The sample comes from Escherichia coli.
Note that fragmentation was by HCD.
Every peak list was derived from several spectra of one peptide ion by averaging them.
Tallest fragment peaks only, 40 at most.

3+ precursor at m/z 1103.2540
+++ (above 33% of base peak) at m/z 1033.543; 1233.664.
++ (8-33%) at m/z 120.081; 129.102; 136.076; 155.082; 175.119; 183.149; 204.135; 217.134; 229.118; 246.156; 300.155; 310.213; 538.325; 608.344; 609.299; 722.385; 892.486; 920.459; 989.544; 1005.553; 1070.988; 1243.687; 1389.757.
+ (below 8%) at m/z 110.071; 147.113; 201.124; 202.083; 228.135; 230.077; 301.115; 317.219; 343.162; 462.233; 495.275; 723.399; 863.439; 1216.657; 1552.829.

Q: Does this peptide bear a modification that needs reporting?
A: No.

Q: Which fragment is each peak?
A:
* 110.07 = immonium H
* 120.08 = immonium F
* 136.08 = immonium Y
* 155.08 = internal PG
* 175.12 = y(1)
* 201.12 = a(2)
* 202.08 = internal DN-CO
* 229.12 = b(2)
* 230.08 = internal DN
* 246.16 = y(2)
* 300.16 = b(3)
* 301.12 = internal DNA
* 310.21 = internal PLV
* 343.16 = internal IDN
* 462.23 = y(4)
* 495.28 = y(9)++
* 538.33 = internal PLVID
* 609.30 = y(5)
* 722.39 = y(6)
* 723.40 = y(6) isotope
* 863.44 = b(8)
* 892.49 = y(8)
* 920.46 = b(9)
* 989.54 = y(9)
* 1005.55 = a(10)
* 1033.54 = b(10)
* 1233.66 = y(11)
* 1243.69 = b(12)
* 1389.76 = y(13)
* 1552.83 = y(14)

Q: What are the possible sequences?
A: LDALANQHGIPLVIDNAYGVPFPGIIFSEAR
Posterior probability: 0.99

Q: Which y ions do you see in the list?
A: y1, y2, y4, y5, y6, y8, y9, y11, y13 and y14.

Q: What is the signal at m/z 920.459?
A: mz=920.459; ion=b(9); description=the first 9 residues (LDALANQHG), charge 1+

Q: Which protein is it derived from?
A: Valine--pyruvate aminotransferase (avtA, P09053), residues 204 to 234.

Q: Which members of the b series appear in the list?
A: b2, b3, b8, b9, b10 and b12.